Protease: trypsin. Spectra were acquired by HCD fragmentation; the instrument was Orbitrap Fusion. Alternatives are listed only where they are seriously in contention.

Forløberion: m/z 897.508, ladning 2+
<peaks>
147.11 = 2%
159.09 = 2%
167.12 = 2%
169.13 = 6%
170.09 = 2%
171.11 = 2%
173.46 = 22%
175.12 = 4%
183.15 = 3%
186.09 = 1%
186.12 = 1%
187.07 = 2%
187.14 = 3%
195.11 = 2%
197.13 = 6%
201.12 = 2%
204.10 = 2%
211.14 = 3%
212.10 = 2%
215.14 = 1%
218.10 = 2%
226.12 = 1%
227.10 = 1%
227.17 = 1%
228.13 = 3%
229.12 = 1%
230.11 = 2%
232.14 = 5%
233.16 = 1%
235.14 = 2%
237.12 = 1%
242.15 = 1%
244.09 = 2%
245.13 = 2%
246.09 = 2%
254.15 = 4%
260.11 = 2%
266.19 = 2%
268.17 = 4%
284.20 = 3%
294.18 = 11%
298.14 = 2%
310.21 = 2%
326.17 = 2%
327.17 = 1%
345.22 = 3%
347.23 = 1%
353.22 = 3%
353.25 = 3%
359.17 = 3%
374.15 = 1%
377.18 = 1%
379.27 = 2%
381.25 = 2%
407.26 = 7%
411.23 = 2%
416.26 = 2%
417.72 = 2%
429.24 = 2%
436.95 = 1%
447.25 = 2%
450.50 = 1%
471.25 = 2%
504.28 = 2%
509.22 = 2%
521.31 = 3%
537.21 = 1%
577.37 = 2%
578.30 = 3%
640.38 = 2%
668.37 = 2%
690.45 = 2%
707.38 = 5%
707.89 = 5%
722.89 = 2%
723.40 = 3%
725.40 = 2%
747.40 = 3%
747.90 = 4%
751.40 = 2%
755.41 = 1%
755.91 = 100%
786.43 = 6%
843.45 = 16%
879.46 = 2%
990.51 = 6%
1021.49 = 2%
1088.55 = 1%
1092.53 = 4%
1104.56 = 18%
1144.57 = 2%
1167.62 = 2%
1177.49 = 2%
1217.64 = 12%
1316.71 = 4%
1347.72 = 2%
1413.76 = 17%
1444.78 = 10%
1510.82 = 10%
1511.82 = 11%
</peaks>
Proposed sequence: LGIPPVLNFGPC(cam)LAIGR [0.99]
Mods: carbamidomethylation on C12 | Elemental formula: C83H136N22O20S | Matched intensity: 68% | Measured neutral mass: 1793.001 Da | Peptide ends: one end was not made by the enzyme
Fragment matches: 167.12 = int(PP-CO); 169.13 = int(PV-CO); 171.11 = b2; 175.12 = y1; 183.15 = int(IP-CO); 195.11 = int(PP); 197.13 = int(PV); 211.14 = int(IP); 228.13 = int(LN); 232.14 = y2; 242.15 = int(AIG); 266.19 = b3-H2O; 268.17 = int(GIP); 284.20 = b3; 294.18 = int(PPV); 310.21 = int(PVL); 345.22 = y3; 353.25 = a4; 381.25 = b4; 407.26 = int(IPPV); 416.26 = y4; 521.31 = int(PPVLN); 577.37 = b6; 668.37 = int(PPVLNF); 690.45 = b7; 707.38 = y13++; 707.89 = y13++ M+1; 747.40 = y14-NH3++; 747.90 = y14-NH3++ M+1; 755.91 = y14++; 786.43 = y7; 843.45 = y8; 990.51 = y9; 1104.56 = y10; 1217.64 = y11; 1316.71 = y12; 1413.76 = y13; 1510.82 = y14; 1511.82 = y14 M+1